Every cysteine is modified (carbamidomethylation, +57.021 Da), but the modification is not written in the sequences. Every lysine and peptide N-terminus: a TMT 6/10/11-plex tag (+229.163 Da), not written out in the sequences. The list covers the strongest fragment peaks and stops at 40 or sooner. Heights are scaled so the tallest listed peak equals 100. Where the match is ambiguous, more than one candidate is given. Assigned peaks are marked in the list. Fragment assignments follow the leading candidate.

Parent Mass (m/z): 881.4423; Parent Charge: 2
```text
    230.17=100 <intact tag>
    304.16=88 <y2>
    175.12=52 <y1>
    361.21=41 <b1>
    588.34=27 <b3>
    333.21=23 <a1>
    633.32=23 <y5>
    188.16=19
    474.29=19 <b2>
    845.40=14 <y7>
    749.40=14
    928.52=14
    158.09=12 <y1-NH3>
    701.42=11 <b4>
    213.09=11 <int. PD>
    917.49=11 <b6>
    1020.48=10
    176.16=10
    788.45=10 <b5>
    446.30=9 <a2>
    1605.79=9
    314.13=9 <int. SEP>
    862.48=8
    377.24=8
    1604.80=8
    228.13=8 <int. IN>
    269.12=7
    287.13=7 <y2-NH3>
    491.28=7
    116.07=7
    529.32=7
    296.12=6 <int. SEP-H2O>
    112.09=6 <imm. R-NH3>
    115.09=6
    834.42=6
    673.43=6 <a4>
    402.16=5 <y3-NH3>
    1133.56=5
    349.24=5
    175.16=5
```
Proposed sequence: MINLSEPDTIDER (very likely)
PTMs: only the fixed ones
Mass error: -6.6 ppm
Bond coverage: 9 of 12
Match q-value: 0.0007
Taxon: Homo sapiens
Observed mass: 1760.870 Da
Order not shown by the fragments: P7-D8, T9-D11

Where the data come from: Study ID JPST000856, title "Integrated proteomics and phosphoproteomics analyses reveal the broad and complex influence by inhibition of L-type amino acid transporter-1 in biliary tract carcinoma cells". Source organism: Homo sapiens. Conditions of this sample: strain: KKU-213; material: biliary tract cancer cells; extract: whole proteome. Enzyme used for proteolysis: trypsin. Tandem mass spectra were obtained on Q Exactive.